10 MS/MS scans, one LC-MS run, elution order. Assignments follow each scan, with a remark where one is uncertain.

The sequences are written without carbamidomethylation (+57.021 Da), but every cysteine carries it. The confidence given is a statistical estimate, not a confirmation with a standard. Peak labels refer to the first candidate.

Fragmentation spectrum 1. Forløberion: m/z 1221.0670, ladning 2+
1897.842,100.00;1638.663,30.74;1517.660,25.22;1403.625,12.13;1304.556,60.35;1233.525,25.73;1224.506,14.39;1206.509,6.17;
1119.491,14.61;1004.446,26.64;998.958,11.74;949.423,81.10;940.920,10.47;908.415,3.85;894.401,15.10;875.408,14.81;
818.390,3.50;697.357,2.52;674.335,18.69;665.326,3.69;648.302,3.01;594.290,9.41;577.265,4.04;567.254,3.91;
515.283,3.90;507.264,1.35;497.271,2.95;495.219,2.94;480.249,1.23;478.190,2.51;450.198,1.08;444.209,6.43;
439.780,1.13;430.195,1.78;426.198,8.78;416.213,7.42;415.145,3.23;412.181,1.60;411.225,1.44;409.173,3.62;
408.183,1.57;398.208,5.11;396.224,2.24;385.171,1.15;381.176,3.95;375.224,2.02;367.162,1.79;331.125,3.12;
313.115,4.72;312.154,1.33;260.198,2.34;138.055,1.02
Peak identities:
| m/z | ion |
|---|---|
| 260.198 | y2 +LK |
| 375.224 | y3 +D |
| 674.335 | y6 +PSD |
| 818.390 | y8 +GS |
| 875.408 | y9 +G |
| 1004.446 | y10 +E |
| 1119.491 | y11 +D |
| 1233.525 | y12 +N |
| 1304.556 | y13 +A |
| 1403.625 | y14 +V |
| 1517.660 | y15 +N |
| 1897.842 | y19 |
| 949.423 | y19^2+ |
| 998.958 | y20^2+ +V |
| 331.125 | b4 |
| 444.209 | b5 +I |
| 697.357 | b8 +VPG |
| 940.920 | y19-17^2+ |
| 313.115 | b4-18 |
| 426.198 | b5-18 |
| 416.213 | a5 |
| 381.176 | internal PGPE |
| 415.145 | internal PSDD |
| 495.219 | internal PGPEN |
| 594.290 | internal PGPENV |
Candidate: GGESIVPGPENVANDEGGSPSDDLK isolated at M+1 (99%)
Theoretical neutral mass: 2439.1038 Da

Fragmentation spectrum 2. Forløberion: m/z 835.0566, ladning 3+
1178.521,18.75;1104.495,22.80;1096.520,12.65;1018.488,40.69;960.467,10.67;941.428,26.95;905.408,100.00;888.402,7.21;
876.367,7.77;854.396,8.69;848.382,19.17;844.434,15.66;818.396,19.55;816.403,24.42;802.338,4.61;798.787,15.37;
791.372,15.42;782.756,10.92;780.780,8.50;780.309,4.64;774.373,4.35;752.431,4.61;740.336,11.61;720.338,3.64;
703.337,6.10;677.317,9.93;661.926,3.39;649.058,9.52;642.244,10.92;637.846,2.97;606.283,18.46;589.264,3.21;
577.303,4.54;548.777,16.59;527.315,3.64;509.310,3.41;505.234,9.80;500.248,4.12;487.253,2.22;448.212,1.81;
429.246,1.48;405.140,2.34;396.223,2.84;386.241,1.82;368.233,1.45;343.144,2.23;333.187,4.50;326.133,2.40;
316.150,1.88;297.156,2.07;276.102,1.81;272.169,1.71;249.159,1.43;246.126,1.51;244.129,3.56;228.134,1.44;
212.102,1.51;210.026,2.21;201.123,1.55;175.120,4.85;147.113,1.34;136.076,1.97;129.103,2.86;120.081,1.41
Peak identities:
| m/z | ion |
|---|---|
| 175.120 | y1 +R |
| 333.187 | y3 +AS |
| 448.212 | y4 +D |
| 505.234 | y5 +G |
| 606.283 | y6 +T |
| 677.317 | y7 +A |
| 791.372 | y8 +N |
| 848.382 | y9 +G |
| 905.408 | y10 +G |
| 1018.488 | y11 +L |
| 1178.521 | y12 +C |
| 244.129 | b3 +SGV |
| 527.315 | b6 +LGL |
| 752.431 | b9 +GPA |
| 589.264 | y6-17 |
| 396.223 | b5-18 |
| 509.310 | b6-18 |
| 212.102 | internal PN |
| 228.134 | internal GLG |
Candidate: SGVLGLGPAPNSNCCLGGNATGDASR isolated at M+1 (75%); alternatively SGVLGLGPAPN(+0.98)SNCCLGGNATGDASR (10%); alternatively SGVLGLGPAPNSN(+0.98)CCLGGNATGDASR (10%)
Protein: 6-pyruvoyltetrahydropterin synthase (BN1205_107220, B9PZD4)
Taxon: Toxoplasma gondii

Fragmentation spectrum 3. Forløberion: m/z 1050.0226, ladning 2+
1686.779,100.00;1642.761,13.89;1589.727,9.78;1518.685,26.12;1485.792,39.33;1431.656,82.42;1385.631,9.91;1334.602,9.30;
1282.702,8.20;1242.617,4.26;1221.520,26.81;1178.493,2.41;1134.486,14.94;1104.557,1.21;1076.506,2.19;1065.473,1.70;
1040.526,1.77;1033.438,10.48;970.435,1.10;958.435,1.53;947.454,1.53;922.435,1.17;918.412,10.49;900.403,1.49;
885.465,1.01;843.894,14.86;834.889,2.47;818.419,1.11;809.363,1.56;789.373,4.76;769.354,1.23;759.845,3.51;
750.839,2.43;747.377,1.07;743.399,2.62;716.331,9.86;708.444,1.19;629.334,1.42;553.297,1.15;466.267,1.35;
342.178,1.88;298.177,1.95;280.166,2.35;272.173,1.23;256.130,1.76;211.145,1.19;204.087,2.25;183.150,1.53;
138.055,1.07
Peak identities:
| m/z | ion |
|---|---|
| 272.173 | y2 +PR |
| 629.334 | y6 |
| 789.373 | y7 +C |
| 918.412 | y8 +E |
| 1033.438 | y9 +D |
| 1134.486 | y10 +T |
| 1221.520 | y11 +S |
| 1334.602 | y12 +L |
| 1431.656 | y13 +P |
| 716.331 | y13^2+ |
| 1518.685 | y14 +S |
| 759.845 | y14^2+ |
| 1589.727 | y15 +A |
| 1686.779 | y16 +P |
| 843.894 | y16^2+ |
| 298.177 | b3 +LSP |
| 900.403 | y8-18 |
| 750.839 | y14-18^2+ |
| 834.889 | y16-18^2+ |
| 280.166 | b3-18 |
| 183.150 | internal PL-28 |
| 211.145 | internal PL |
| 256.130 | internal PAS |
| 466.267 | internal PLPAS |
| 553.297 | internal PASPLS |
Candidate: LSPLPASPLSTDECSAAQPR isolated at M+2 (99%)
Theoretical neutral mass: 2096.0208 Da

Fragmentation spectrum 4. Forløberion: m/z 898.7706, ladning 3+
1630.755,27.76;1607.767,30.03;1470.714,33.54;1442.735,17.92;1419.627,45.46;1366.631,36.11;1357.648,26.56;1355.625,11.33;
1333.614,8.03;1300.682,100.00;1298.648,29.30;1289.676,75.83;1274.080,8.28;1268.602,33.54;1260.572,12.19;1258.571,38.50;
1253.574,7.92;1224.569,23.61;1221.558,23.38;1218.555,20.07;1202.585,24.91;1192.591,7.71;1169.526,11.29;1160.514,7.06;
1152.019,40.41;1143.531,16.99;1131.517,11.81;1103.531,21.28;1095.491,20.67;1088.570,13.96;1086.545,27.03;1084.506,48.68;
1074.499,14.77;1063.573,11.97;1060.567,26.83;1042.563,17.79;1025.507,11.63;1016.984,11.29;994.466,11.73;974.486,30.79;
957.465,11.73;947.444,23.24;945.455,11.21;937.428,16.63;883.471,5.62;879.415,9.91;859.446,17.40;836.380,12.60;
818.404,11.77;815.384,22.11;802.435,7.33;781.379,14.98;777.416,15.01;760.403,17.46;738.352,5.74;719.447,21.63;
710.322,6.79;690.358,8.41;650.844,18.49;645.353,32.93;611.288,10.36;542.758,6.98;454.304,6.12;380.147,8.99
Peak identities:
| m/z | ion |
|---|---|
| 818.404 | y6 |
| 947.444 | y7 +E |
| 1084.506 | y8 +H |
| 542.758 | y8^2+ |
| 1221.558 | y9 +H |
| 611.288 | y9^2+ |
| 1143.531 | b9 |
| 1258.571 | b10 +D |
| 1357.648 | b11 +V |
| 1470.714 | b12 +I |
| 1607.767 | b13 +H |
| 937.428 | b15^2+ +HE |
| 994.466 | b16^2+ +N |
| 1152.019 | b18^2+ +WE |
| 1160.514 | y18-17^2+ |
| 1224.569 | y19-17^2+ |
| 1442.735 | a12 |
Candidate: ILQLCDDREDVIHHENWELEK isolated at M+3 (90%)
Theoretical neutral mass: 2690.2759 Da
Protein: 2-oxoglutarate dehydrogenase, mitochondrial (BN1205_103920, A0A125YTY5)
Taxon: Toxoplasma gondii

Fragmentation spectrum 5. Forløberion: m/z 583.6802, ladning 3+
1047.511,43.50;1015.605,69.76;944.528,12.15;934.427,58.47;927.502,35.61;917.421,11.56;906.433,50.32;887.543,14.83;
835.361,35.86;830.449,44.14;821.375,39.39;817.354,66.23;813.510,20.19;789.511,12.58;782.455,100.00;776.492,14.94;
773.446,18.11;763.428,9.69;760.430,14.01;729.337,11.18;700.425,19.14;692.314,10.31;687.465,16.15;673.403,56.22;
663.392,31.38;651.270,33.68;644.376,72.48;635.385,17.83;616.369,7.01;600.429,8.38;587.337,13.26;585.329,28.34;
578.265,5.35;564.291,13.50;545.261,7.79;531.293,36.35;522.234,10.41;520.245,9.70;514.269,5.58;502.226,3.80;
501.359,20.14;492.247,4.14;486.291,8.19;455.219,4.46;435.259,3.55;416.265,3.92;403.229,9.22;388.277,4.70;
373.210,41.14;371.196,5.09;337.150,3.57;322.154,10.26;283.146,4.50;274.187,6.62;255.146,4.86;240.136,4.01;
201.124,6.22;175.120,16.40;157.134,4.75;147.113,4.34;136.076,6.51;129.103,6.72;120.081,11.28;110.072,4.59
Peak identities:
| m/z | ion |
|---|---|
| 175.120 | y1 +R |
| 416.265 | y4 +AGL |
| 616.369 | y6 +SL |
| 673.403 | y7 +G |
| 887.543 | y9 +TL |
| 782.455 | y15^2+ |
| 663.392 | b6 |
| 435.259 | y9-18^2+ |
| 773.446 | y15-18^2+ |
| 944.528 | b9-18 |
| 157.134 | a2 |
| 373.210 | internal TTLG |
Candidate: ALPRPQPTTLGSLAGLR isolated at M+1 (90%)
Theoretical neutral mass: 1747.0105 Da
Protein: Non-specific serine/threonine protein kinase (BN1205_015350, B9Q562)
Taxon: Toxoplasma gondii

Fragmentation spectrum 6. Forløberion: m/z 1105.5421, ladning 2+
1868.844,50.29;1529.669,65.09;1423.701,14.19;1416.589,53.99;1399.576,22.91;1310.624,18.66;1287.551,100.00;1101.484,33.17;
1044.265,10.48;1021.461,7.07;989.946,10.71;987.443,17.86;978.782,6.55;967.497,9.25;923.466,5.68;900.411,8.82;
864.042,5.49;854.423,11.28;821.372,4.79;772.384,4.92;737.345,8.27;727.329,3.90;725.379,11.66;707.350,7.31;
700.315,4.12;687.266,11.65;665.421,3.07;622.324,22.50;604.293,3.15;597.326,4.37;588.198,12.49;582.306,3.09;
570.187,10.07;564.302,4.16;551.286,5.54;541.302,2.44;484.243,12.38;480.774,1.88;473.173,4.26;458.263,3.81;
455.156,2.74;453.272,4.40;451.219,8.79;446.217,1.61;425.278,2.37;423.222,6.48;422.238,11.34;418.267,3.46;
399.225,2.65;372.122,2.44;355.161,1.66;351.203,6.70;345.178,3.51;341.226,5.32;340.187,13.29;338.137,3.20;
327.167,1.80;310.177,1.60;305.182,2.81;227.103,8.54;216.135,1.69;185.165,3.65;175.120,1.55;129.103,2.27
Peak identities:
| m/z | ion |
|---|---|
| 351.203 | y3 +FGK |
| 422.238 | y4 +A |
| 551.286 | y5 +E |
| 622.324 | y6 +A |
| 737.345 | y7 +D |
| 900.411 | y8 +Y |
| 987.443 | y9 +S |
| 1101.484 | y10 +N |
| 1287.551 | y12 +GE |
| 1416.589 | y13 +E |
| 1529.669 | y14 +L |
| 1868.844 | y17 +PEI |
| 129.103 | y1-18 |
| 1399.576 | y13-17 |
| 989.946 | y18-18^2+ |
| 185.165 | a2 |
| 227.103 | internal PE |
| 340.187 | internal PEI |
| 355.161 | internal QPE |
| 453.272 | internal PEIL |
Candidate: LVQPEILEGENSYDAEAFGK isolated at M+1 (99%)
Theoretical neutral mass: 2208.0586 Da
Protein: Ubiquitin carboxyl-terminal hydrolase family 2 protein (BN1205_083190, V4ZIR0)
Taxon: Toxoplasma gondii

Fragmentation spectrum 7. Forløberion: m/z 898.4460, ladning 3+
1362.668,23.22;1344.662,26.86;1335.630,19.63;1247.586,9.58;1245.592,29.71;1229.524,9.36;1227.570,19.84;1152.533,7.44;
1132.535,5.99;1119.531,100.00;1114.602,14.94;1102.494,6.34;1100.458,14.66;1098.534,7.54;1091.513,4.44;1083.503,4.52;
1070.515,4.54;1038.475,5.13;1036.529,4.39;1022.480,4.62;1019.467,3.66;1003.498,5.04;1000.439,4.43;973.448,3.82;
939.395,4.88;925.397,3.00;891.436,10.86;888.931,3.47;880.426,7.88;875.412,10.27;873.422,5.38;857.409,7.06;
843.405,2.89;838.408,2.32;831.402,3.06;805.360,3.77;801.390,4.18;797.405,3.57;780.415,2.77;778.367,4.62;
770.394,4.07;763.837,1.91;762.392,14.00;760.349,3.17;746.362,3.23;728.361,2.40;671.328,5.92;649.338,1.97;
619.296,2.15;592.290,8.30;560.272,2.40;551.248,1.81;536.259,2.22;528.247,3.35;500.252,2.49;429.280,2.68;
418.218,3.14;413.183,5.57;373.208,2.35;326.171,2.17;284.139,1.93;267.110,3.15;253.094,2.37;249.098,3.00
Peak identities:
| m/z | ion |
|---|---|
| 592.290 | y5 |
| 762.392 | y7 +GI |
| 891.436 | y8 +E |
| 1022.480 | y9 +M |
| 1119.531 | y10 +P |
| 560.272 | y10^2+ |
| 1247.586 | y11 +Q |
| 671.328 | b6 |
| 770.394 | b7 +V |
| 1245.592 | b12 |
| 1344.662 | b13 +V |
| 873.422 | y8-18 |
| 1102.494 | y10-17 |
| 1070.515 | y20-17^2+ |
| 1227.570 | b12-18 |
| 528.247 | internal PMEGI |
Candidate: VFGMVHVETSTGVVQPMEGIGSLCR isolated at M+3 (90%)
Theoretical neutral mass: 2689.3026 Da

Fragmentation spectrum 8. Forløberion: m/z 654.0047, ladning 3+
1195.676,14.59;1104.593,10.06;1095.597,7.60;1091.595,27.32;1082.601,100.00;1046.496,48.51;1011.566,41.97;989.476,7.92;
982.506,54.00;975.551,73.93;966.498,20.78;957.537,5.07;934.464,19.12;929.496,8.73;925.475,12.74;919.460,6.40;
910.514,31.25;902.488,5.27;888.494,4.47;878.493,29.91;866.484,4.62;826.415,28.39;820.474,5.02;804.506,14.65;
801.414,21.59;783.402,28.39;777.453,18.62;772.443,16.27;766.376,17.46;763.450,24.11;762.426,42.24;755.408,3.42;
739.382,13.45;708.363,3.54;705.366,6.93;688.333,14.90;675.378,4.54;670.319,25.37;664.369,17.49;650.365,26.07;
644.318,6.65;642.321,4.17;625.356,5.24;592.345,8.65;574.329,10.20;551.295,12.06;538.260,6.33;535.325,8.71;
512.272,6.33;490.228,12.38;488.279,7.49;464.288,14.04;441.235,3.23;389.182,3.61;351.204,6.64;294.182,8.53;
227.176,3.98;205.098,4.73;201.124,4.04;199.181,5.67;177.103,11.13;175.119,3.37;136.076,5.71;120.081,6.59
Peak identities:
| m/z | ion |
|---|---|
| 294.182 | y2 +FK |
| 464.288 | y4 +GL |
| 592.345 | y5 +Q |
| 739.382 | y6 +M(+15.99) |
| 826.415 | y7 +S |
| 989.476 | y8 +Y |
| 1046.496 | y9 +G |
| 389.182 | b3 +LGW(+31.99) |
| 490.228 | b4 +T |
| 688.333 | b6 +PT |
| 801.414 | b7 +L |
| 675.378 | y6-64 |
| 925.475 | y8-64 |
| 982.506 | y9-64 |
| 670.319 | b6-18 |
| 783.402 | b7-18 |
| 120.081 | Imm-F |
| 136.076 | Imm-Y |
Candidate: LGW(+31.99)TPTLLGYSM(+15.99)QGLFK (85%)
Theoretical neutral mass: 1958.9812 Da
Protein: Phosphate carrier protein, putative (BN1205_029620, B9PRN1)
Taxon: Toxoplasma gondii

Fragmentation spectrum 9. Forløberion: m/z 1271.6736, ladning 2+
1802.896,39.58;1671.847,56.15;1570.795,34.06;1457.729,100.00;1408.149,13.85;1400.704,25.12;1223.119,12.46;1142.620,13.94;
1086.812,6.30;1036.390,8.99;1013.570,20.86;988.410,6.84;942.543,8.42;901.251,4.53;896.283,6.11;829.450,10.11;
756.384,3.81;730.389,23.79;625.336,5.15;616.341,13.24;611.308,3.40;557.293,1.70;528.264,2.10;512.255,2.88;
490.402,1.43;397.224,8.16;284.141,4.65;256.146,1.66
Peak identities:
| m/z | ion |
|---|---|
| 616.341 | y6 |
| 730.389 | y7 +N |
| 829.450 | y8 +V |
| 942.543 | y9 +L |
| 1013.570 | y10 +A |
| 1142.620 | y11 +E |
| 1400.704 | y13 +EE |
| 1457.729 | y14 +G |
| 1570.795 | y15 +L |
| 1671.847 | y16 +T |
| 1802.896 | y17 +M |
| 625.336 | b5 |
| 256.146 | internal PW-28 |
| 284.141 | internal PW |
| 397.224 | internal IPW |
| 512.255 | internal DIPW |
| 528.264 | internal PWLM |
Candidate: LDIPWLMTLGEEEALVNPSASVR isolated at M+2 (90%)
Theoretical neutral mass: 2539.2992 Da
Protein: Inner membrane complex protein IMC2A (BN1205_068950, B9Q8E3)
Taxon: Toxoplasma gondii

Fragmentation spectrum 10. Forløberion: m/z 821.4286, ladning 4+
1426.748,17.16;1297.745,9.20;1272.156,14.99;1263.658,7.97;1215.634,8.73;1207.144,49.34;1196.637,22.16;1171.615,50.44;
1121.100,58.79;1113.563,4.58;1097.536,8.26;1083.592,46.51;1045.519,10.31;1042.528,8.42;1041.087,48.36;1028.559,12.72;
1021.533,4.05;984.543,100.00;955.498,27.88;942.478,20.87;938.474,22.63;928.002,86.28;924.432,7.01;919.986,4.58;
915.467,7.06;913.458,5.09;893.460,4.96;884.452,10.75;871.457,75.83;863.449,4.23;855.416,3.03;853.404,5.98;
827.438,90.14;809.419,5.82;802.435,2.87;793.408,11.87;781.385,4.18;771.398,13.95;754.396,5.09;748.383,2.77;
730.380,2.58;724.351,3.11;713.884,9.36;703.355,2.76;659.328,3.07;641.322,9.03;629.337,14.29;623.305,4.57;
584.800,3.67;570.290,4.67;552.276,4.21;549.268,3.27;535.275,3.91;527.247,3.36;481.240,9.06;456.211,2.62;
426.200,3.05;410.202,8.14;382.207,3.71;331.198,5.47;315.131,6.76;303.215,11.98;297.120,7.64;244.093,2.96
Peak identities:
| m/z | ion |
|---|---|
| 331.198 | y3 +PSK |
| 703.355 | y6 +EKD |
| 802.435 | y7 +V |
| 1045.519 | y9 +DQ |
| 1215.634 | y11 +GL |
| 793.408 | y14^2+ +LEQ |
| 942.478 | y17^2+ +VQA |
| 1042.528 | y19^2+ +SL |
| 855.416 | b7 |
| 1097.536 | b9 +EI |
| 549.268 | b9^2+ |
| 748.383 | b13^2+ |
| 913.458 | y8-17 |
| 884.452 | y16-17^2+ |
Candidate: MLTHKEDEIVSLVQALEQGLDQVEKDPSK isolated at M+3 (90%)
Theoretical neutral mass: 3278.6704 Da
Protein: Putative eIF4-gamma/eIF5/eIF2b-epsilon carboxy-terminal domain protein (BN1205_100380, B9PJ24)
Taxon: Toxoplasma gondii

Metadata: Species in the dataset: Homo sapiens and Toxoplasma gondii RH. Experimental condition: strain: RH AP2XII-1 mAID / AP2XI-2 mAID; material: infected human foreskin fibroblast cells; genotype: AP2XII-1 and AP2XI-2 conditional double knockdown (auxin-inducible degron); treatment: indole-3-acetic acid (AP2 depletion); time: 48 h; medium: DMEM with 10% fetal bovine serum. Protein cleavage by trypsin. The experiment used Q Exactive HF as its mass spectrometer.